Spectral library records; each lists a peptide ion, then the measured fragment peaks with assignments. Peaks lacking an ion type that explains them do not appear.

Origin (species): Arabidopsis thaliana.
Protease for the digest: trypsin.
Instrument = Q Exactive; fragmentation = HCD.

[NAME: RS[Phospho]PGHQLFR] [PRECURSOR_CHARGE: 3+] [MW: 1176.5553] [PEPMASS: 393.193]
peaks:
* 175.119 [24] [y1]
* 308.124 [29] [b5++]
* 322.187 [14] [y2]
* 324.106 [26] [b2]
* 350.698 [21] [y5++]
* 360.534 [100] [parent-H3PO4+++]
* 372.153 [16] [b6++]
* 380.205 [12] [b4-H3PO4]
* 387.187 [12] [parent-H2O+++]
* 387.518 [37] [parent-NH3+++]
* 419.220 [11] [y7-NH3++]
* 427.734 [20] [y7++]
* 435.272 [45] [y3]
* 478.180 [14] [b4]
* 517.262 [10] [b5-H3PO4]
* 563.330 [65] [y4]
* 615.242 [10] [b5]
Confidence: 99%

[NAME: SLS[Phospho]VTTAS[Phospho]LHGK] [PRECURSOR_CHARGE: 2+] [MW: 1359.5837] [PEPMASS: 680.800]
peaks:
* 173.128 [24] [a2]
* 201.123 [15] [b2]
* 204.134 [11] [y2]
* 270.145 [27] [b3-H3PO4]
* 341.192 [10] [y3]
* 368.121 [7] [b3]
* 369.213 [19] [b4-H3PO4]
* 437.255 [6] [y4-NH3]
* 531.752 [27] [y10-H3PO4++]
* 594.337 [10] [y6-H3PO4]
* 621.275 [6] [y5]
* 631.810 [100] [parent-H3PO4++]
* 695.383 [14] [y7-H3PO4]
* 793.360 [10] [y7]
* 796.431 [31] [y8-H3PO4]
* 894.408 [24] [y8]
* 1062.499 [8] [y10-H3PO4]
Confidence: 98%

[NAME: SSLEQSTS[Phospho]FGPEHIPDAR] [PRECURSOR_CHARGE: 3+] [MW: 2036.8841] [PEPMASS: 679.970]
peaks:
* 175.071 [23] [b2]
* 215.139 [8] [LE-CO internal]
* 243.134 [25] [LE internal]
* 246.156 [100] [y2]
* 270.145 [59] [b3-H2O]
* 288.156 [16] [b3]
* 417.198 [23] [b4]
* 458.236 [55] [y4]
* 467.740 [16] [y8++]
* 496.250 [16] [y9++]
* 569.784 [17] [y10++]
* 571.322 [10] [y5]
* 604.297 [17] [y11-H3PO4++]
* 621.946 [18] [y16+++]
* 653.285 [10] [y11++]
* 654.820 [16] [y12-H3PO4++]
* 698.337 [27] [y13-H3PO4++]
* 708.382 [11] [y6]
* 747.326 [37] [y13++]
* 762.368 [12] [y14-H3PO4++]
* 802.351 [15] [b8-H3PO4]
* 802.842 [47] [y14-NH3++]
* 811.354 [13] [y14++]
* 826.888 [18] [y15-H3PO4++]
* 866.868 [22] [y15-H2O++]
* 875.875 [21] [y15++]
* 932.415 [10] [y16++]
* 991.493 [12] [y9]
Confidence: 98%

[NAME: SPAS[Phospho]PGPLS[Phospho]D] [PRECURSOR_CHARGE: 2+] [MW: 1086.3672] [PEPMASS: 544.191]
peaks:
* 134.045 [4] [y1]
* 157.097 [18] [a2]
* 167.082 [4] [b2-H2O]
* 185.092 [14] [b2]
* 203.066 [28] [y2-H3PO4]
* 238.119 [7] [b3-H2O]
* 256.130 [8] [b3]
* 301.043 [9] [y2]
* 316.149 [5] [y3-H3PO4]
* 325.151 [20] [b4-H3PO4]
* 413.203 [18] [y4-H3PO4]
* 423.129 [4] [b4]
* 479.226 [6] [b6-H3PO4]
* 495.203 [100] [parent-H3PO4++]
* 567.277 [24] [y6-H3PO4]
* 576.277 [4] [b7-H3PO4]
* 577.200 [12] [b6]
* 689.363 [10] [b8-H3PO4]
Confidence: 95%

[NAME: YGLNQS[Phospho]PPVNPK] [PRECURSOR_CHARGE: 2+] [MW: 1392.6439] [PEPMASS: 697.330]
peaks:
* 147.113 [8] [y1]
* 221.092 [18] [b2]
* 226.155 [6] [y2-H2O]
* 228.134 [5] [LN internal]
* 243.109 [7] [NQ internal]
* 244.166 [52] [y2]
* 334.176 [8] [b3]
* 358.208 [24] [y3]
* 408.224 [9] [PPVN internal]
* 448.219 [11] [b4]
* 481.758 [5] [y9-H3PO4++]
* 530.744 [10] [y9++]
* 554.330 [9] [y5]
* 576.279 [7] [b5]
* 587.287 [6] [y10++]
* 645.299 [15] [b6-H3PO4]
* 648.340 [35] [parent-H3PO4++]
* 651.382 [100] [y6]
* 688.818 [13] [parent-NH3++]
* 720.404 [14] [y7-H3PO4]
* 818.380 [18] [y7]
* 848.466 [7] [y8-H3PO4]
* 929.413 [7] [y8-NH3]
* 938.473 [7] [b9-H3PO4]
* 962.506 [7] [y9-H3PO4]
* 1052.517 [9] [b10-H3PO4]
* 1060.480 [12] [y9]
* 1150.493 [7] [b10]
Confidence: 99%

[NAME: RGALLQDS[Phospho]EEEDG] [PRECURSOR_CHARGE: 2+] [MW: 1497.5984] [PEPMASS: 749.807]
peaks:
* 173.056 [16] [y2-H2O]
* 191.066 [58] [y2]
* 302.098 [24] [y3-H2O]
* 320.109 [19] [y3]
* 398.251 [48] [b4]
* 476.747 [30] [b9-H3PO4++]
* 511.335 [80] [b5]
* 541.267 [43] [b10-H3PO4++]
* 590.255 [18] [b10++]
* 605.789 [38] [b11-H3PO4++]
* 639.394 [100] [b6]
* 663.300 [28] [b12-H3PO4++]
* 700.822 [31] [parent-H3PO4++]
* 712.293 [14] [b12++]
* 740.806 [12] [parent-H2O++]
* 754.420 [28] [b7]
* 823.440 [12] [b8-H3PO4]
* 952.486 [50] [b9-H3PO4]
* 1050.462 [14] [b9]
* 1081.528 [41] [b10-H3PO4]
* 1179.504 [65] [b10]
* 1210.575 [18] [b11-H3PO4]
* 1308.548 [33] [b11]
Confidence: 99%